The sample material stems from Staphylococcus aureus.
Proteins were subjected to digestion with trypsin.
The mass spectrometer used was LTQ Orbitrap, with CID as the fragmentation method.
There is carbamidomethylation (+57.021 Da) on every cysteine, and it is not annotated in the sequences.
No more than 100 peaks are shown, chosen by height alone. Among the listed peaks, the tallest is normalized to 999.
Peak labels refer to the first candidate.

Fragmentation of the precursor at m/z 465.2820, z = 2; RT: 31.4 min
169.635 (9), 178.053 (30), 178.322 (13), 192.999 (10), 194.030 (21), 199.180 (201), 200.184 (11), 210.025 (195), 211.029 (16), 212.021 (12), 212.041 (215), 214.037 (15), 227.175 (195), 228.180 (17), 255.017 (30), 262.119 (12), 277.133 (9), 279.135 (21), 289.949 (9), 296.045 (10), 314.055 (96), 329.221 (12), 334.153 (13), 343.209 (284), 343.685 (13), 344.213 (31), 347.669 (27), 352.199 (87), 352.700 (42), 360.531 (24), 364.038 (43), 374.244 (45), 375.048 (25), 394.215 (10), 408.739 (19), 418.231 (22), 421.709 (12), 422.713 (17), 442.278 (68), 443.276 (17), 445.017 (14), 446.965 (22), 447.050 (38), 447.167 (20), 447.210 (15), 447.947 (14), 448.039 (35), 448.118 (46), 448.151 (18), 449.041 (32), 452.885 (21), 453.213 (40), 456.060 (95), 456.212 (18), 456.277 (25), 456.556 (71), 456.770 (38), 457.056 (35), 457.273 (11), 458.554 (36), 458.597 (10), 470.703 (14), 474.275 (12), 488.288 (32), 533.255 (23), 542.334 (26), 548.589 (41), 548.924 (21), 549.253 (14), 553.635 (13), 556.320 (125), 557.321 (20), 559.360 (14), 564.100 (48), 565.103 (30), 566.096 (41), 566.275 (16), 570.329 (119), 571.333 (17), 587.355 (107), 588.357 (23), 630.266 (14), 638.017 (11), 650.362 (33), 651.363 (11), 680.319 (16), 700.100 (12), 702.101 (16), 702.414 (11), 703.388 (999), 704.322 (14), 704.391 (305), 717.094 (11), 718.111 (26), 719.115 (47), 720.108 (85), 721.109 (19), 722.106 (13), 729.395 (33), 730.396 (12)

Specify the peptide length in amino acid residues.
Number of residues: 8.

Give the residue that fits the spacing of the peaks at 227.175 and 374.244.
Taking the difference yields 147.069, in agreement with phenylalanine (F), residue mass 147.068.

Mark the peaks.
343.209 y3, 442.278 y4, 556.320 y5, 703.388 y6, 352.199 y6++, 408.739 y7++, 227.175 b2, 374.244 b3, 488.288 b4, 587.355 b5, 343.685 y6-NH3++, 570.329 b5-NH3, 199.180 a2, 559.360 a5, 456.277 precursor-H2O++, 456.770 precursor-NH3++, 262.119 internal FN, 474.275 internal IFNV, 200.184 a2 isotope, 228.180 b2 isotope, 344.213 y3 isotope, 352.700 y6++ isotope, 457.273 precursor-NH3++ isotope, 557.321 y5 isotope, 571.333 b5-NH3 isotope, 588.357 b5 isotope, 704.391 y6 isotope

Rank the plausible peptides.
LIFNVPAR
Confidence: confident, 99%

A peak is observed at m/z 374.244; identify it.
The peak at m/z 374.244 belongs to b3, i.e. the first 3 residues (LIF), charge 1+.

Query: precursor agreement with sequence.
The calculated m/z is 465.2820, so the error is 0.0 ppm.

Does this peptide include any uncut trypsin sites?
Missed sites: 0.